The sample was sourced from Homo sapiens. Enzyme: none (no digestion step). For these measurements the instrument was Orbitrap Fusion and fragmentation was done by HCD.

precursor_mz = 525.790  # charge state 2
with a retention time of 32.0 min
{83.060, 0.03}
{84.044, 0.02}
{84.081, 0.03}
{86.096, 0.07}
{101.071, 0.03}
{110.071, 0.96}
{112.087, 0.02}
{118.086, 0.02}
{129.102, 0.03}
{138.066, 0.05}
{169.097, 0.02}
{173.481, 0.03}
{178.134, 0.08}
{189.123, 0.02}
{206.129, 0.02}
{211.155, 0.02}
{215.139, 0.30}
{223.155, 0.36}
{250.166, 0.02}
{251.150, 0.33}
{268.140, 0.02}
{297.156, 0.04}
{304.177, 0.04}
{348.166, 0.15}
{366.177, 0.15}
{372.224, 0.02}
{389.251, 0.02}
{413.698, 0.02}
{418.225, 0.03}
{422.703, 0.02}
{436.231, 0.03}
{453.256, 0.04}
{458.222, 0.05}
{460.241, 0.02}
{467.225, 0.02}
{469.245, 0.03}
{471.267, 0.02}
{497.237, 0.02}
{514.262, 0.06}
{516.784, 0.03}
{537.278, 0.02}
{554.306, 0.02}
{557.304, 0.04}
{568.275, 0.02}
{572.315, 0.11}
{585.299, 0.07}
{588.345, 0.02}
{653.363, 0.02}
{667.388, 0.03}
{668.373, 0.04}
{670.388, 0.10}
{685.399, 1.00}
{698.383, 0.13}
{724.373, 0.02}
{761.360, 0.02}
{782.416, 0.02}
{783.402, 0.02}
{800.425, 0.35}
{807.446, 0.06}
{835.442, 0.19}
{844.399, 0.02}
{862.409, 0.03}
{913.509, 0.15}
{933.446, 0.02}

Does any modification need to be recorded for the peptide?
No, nothing to report.

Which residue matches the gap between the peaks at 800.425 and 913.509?
Observed 113.084, residue mass 113.084, matched to leucine or isoleucine (L/I).

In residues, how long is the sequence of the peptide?
Residues: 9.

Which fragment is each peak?
ion	m/z
y3 +RTL	389.25
y5 +AQ	588.35
y6 +P	685.40
y7 +D	800.43
y8 +L	913.51
b2 +HL	251.15
b3 +D	366.18
b8^2	460.24
y2-H2O	215.14
y3-NH3	372.22
y6-H2O	667.39
y6-NH3	668.37
y7-H2O	782.42
y7-NH3	783.40
b3-H2O	348.17
a2	223.16
precursor-H2O^2	516.78
int(PA)	169.10
int(PAQ)	297.16
int(PAQR)	453.26
int(PAQRT)	554.31
imm Q-NH3	84.04
imm L/I	86.10
imm Q	101.07
imm H	110.07
imm R-NH3	112.09

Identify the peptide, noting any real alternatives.
HLDPAQRTL
Conf.: almost certain, 99%

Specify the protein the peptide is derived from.
Zinc finger protein 37A (ZNF37A, P17032), residues 24 to 32.

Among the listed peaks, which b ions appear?
b2, b3 and b8.

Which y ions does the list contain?
y3, y5, y6, y7 and y8.